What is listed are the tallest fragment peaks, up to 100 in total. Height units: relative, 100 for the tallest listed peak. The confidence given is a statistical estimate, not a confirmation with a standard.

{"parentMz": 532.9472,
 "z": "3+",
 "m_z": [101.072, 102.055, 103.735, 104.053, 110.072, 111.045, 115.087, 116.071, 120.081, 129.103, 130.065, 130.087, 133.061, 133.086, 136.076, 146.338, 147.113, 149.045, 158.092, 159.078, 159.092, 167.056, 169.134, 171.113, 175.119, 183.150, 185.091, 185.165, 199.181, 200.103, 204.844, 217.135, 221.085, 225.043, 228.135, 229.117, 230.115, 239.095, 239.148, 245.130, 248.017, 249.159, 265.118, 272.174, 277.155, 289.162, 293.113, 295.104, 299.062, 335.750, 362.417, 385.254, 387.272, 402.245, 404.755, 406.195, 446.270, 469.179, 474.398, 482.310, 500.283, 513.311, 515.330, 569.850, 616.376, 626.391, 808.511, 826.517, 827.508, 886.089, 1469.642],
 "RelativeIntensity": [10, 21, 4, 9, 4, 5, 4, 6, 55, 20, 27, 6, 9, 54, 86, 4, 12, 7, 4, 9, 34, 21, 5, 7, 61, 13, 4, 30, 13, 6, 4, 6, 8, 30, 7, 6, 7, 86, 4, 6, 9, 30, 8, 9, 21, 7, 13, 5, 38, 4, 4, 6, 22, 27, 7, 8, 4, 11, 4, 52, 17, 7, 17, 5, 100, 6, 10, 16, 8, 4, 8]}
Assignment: IYEYSDPLTQLVR (99%)
Formula: C73H113N17O23
Error: +0.2 ppm
Bonds covered: 7 of 12
Source protein: Eukaryotic translation initiation factor 3 subunit E (Tb11.01.3420, Q383C1)
Protein positions: 282-294
Species: Trypanosoma brucei
Residues the ladder does not order: I1-Y2, Y4-D6, P7-L8, L11-V12
Peaks accounted for: Q immonium at 101.072; E immonium at 102.055; Y immonium at 136.076; y1-NH3 at 158.092; y1 at 175.119; a2 at 249.159; b2 at 277.155; y3 at 387.272; y7-H2O^2 at 404.755; b3 at 406.195; y4 at 515.330; y5 at 616.376; y7-H2O at 808.511; y7 at 826.517

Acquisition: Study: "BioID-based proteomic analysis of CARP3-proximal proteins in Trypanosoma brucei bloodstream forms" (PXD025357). In terms of species, the sample is from Trypanosoma brucei. Sample details: material: cells; time: bloodstream form. enzyme=trypsin. Instrument of acquisition: Q Exactive. Where isotope peaks gave a fragment's charge, it was converted to its singly charged m/z.